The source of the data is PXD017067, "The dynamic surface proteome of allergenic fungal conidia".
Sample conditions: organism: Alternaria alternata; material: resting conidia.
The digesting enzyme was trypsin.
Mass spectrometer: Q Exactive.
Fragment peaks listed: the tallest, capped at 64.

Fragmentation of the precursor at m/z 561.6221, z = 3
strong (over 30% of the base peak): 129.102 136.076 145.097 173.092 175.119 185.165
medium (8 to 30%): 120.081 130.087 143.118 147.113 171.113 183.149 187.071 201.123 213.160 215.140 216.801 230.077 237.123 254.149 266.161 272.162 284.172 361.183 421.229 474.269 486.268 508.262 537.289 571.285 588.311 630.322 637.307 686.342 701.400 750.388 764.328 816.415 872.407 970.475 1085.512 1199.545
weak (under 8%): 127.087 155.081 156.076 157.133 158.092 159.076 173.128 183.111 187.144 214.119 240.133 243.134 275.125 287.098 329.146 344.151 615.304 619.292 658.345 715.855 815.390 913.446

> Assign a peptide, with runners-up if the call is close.
LVTAVNDGYLESHHK, probability 0.99

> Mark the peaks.
y1 at 147.113, y2 at 284.172, y3 at 421.229, y4 at 508.262, y5 at 637.307, y6 at 750.388, y7 at 913.446, y8 at 970.475, y9 at 1085.512, y10 at 1199.545, b2 at 213.160, y1-18 at 129.102, y1-17 at 130.087, y2-18 at 266.161, y5-18 at 619.292, a2 at 185.165, internal-VTA-18 at 254.149, internal-VTA at 272.162, internal-NDG at 287.098, internal-VND at 329.146, Imm-Y at 136.076
Probable co-eluting peptide: ATLRDEEGNGETRDINLGER/4 at m/z 562.03, with b2 at 173.092, y1 at 175.119, y3 at 361.183, y4 at 474.269, y5 at 588.311, b6 at 686.342, b7 at 815.390, b8 at 872.407